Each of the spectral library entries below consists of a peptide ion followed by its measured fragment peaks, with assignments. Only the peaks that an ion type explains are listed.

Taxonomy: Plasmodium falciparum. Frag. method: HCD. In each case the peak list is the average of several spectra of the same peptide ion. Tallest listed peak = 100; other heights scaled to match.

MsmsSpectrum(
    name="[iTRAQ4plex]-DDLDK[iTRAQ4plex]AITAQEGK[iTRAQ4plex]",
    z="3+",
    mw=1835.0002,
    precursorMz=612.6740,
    MZ=np.array([145.108, 260.137, 291.215, 348.237, 375.164, 438.240, 459.269, 473.759, 477.280, 530.300, 571.819, 580.825, 588.310, 603.275, 605.338, 616.337, 617.377, 676.376, 680.373, 731.433, 777.424, 890.510]),
    RelativeIntensity=np.array([23, 24, 37, 70, 35, 42, 16, 100, 46, 71, 35, 30, 27, 55, 28, 20, 58, 45, 18, 20, 71, 15]),
    ann=["cleaved tag", "b1", "y1", "y2", "b2", "b5++", "y3-H2O", "b6++", "y3", "b7++", "b8-H2O++", "b8++", "y4-NH3", "b4", "y4", "b9++", "y9++", "y5", "b10++", "y11++", "y6", "y7"]
)
P(correct): 0.99

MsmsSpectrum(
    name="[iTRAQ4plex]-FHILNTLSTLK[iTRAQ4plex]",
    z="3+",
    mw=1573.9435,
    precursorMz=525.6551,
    MZ=np.array([110.072, 145.109, 187.145, 198.088, 201.124, 215.140, 216.099, 228.135, 271.665, 291.216, 292.180, 328.207, 385.229, 401.243, 404.300, 426.748, 429.238, 435.753, 505.349, 514.329, 542.323, 574.371, 592.381, 655.408, 705.466, 769.451, 852.489]),
    RelativeIntensity=np.array([11, 14, 12, 13, 8, 6, 9, 6, 12, 90, 6, 13, 48, 6, 51, 46, 66, 21, 30, 8, 50, 8, 100, 20, 13, 15, 11]),
    ann=["H immonium", "cleaved tag", "int TL-CO", "int NT-H2O", "int LS", "int TL", "int NT", "int LN", "b3++", "y1", "b1", "b4++", "b5++", "a2", "y2", "b6-H2O++", "b2", "b6++", "y3", "a3", "b3", "y4-H2O", "y4", "b4", "y5", "b5", "b6-H2O"]
)
P(correct): 0.99

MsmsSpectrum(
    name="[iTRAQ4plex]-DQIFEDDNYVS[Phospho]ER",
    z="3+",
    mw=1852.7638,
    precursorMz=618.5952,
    MZ=np.array([136.077, 145.109, 158.094, 175.120, 230.079, 249.125, 260.138, 277.120, 304.164, 360.203, 373.185, 388.198, 471.163, 472.254, 473.288, 501.283, 620.356, 635.320, 648.353, 749.362, 777.391, 864.390, 979.417]),
    RelativeIntensity=np.array([79, 15, 8, 30, 14, 7, 20, 8, 14, 9, 43, 100, 7, 82, 27, 86, 9, 30, 19, 16, 9, 6, 7]),
    ann=["Y immonium", "cleaved tag", "y1-NH3", "y1", "int DN", "int FE-CO", "b1", "int FE", "y2", "a2", "y3-H3PO4", "b2", "y3", "y4-H3PO4", "a3", "b3", "a4", "y5-H3PO4", "b4", "y6-H3PO4", "b5", "y7-H3PO4", "y8-H3PO4"]
)
P(correct): 0.99